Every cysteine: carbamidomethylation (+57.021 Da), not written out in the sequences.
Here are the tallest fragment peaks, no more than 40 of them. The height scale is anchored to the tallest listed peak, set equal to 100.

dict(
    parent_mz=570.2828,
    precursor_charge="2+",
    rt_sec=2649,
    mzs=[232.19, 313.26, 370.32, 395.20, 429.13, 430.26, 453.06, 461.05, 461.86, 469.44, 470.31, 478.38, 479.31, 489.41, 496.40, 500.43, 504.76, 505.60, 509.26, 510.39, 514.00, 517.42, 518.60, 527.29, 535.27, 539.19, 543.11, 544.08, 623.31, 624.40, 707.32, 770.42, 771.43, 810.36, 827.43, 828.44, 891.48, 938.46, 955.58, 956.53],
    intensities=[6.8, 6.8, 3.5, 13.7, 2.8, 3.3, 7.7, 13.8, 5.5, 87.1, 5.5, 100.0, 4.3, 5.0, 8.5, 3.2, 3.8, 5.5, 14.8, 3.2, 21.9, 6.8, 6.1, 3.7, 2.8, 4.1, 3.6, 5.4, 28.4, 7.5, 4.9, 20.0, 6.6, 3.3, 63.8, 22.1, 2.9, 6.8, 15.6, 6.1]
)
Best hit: LAQGFNNYGR [0.99]
Modified residues: none | Calculated mass: 1138.5520 Da | Intensity explained: 67% | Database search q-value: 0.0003 | Protein: Uncharacterized protein (mhp445, Q600L0) | Protein's organism: Mesomycoplasma hyopneumoniae | Precursor neutral mass: 1138.551 Da | Residues whose order the peaks leave open: G9-R10
Peak identities: 232.19 y2+ | 313.26 b3+ | 370.32 b4+ | 395.20 y3+ | 478.38 y8++ | 489.41 a5+ | 500.43 b5-NH3+ | 509.26 y4+ | 510.39 y4+ isotope | 514.00 y9++ | 517.42 b5+ | 623.31 y5+ | 624.40 y5+ isotope | 770.42 y6+ | 771.43 y6+ isotope | 810.36 y7-NH3+ | 827.43 y7+ | 828.44 y7+ isotope | 891.48 b8-NH3+ | 938.46 y8-NH3+ | 955.58 y8+ | 956.53 y8+ isotope

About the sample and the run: The study's record names Mesomycoplasma hyopneumoniae 232 and Mycoplasma feriruminatoris. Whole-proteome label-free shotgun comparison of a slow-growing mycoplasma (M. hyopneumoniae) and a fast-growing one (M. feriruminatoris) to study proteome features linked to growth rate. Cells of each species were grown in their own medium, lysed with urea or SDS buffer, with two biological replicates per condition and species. Peptides were produced with trypsin as the protease. Setup: LTQ Orbitrap Velos, CID. MS2 resolution: low (0.5 m/z tolerance).